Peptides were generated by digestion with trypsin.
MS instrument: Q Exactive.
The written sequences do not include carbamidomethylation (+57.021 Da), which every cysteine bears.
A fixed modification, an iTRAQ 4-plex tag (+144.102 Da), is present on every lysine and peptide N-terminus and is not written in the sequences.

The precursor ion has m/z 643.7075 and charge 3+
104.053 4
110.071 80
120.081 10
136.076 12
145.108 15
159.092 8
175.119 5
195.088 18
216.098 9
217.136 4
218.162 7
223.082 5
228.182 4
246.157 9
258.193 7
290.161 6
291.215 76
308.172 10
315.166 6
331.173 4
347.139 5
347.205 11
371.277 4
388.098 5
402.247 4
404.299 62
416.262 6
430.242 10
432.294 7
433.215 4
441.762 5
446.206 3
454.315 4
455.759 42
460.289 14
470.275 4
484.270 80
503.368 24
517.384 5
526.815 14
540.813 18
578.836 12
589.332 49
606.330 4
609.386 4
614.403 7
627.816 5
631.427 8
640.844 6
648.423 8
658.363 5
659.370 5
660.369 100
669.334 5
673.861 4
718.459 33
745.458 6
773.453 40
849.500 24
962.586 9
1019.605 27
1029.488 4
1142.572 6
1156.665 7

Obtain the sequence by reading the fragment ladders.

Precursor m/z = 643.7075, charge = 3+, neutral mass = 1928.101 Da.

Reading the y ions from the C-terminus, with water plus a proton (19.018) as the start:
y1 291.215: +272.197 = K(+144.10)
y2 404.299: +113.084 = L/I
y3 503.368: +99.069 = V
y4 631.427: +128.059 = Q
y5 718.459: +87.032 = S
y6 849.500: +131.041 = M
y7 962.586: +113.086 = L/I
y8 1019.605: +57.019 = G
y9 1156.665: +137.060 = H
Delta (MH+ - last y): 772.44 = a gap, not read here

b ladder as read from the N-terminus, with a proton (1.007) as the base:
b1 246.157: +245.150 = T with the terminal +144.10
b2 347.205: +101.048 = T
b3 460.289: +113.084 = L/I
b4 589.332: +129.043 = E
b5 660.369: +71.037 = A
b6 773.453: +113.084 = L/I

Peptide matched to the spectrum: TTIEAIHGLMSQVIK, computed mass 1928.101 Da. The masses do not tell L from I, so that choice is not read from the ladders.

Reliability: near certain
Fragment annotation: immonium M = 104.05, immonium H = 110.07, intact tag = 145.11, int HG = 195.09, int SQ = 216.10, a1+ = 218.16, b1+ = 246.16, y1+ = 291.22, int IHG = 308.17, int SQV = 315.17, int MSQ = 347.14, b2+ = 347.21, y2+ = 404.30, a3+ = 432.29, int MSQV = 446.21, b7++ = 455.76, b3+ = 460.29, b8++ = 484.27, y3+ = 503.37, b9++ = 540.81, y9++ = 578.84, b4+ = 589.33, b10++ = 606.33, y4-NH3+ = 614.40, y4+ = 631.43, b11-H2O++ = 640.84, b5+ = 660.37, y5+ = 718.46, a6+ = 745.46, b6+ = 773.45, y6+ = 849.50, y7+ = 962.59, y8+ = 1019.61, y9+ = 1156.67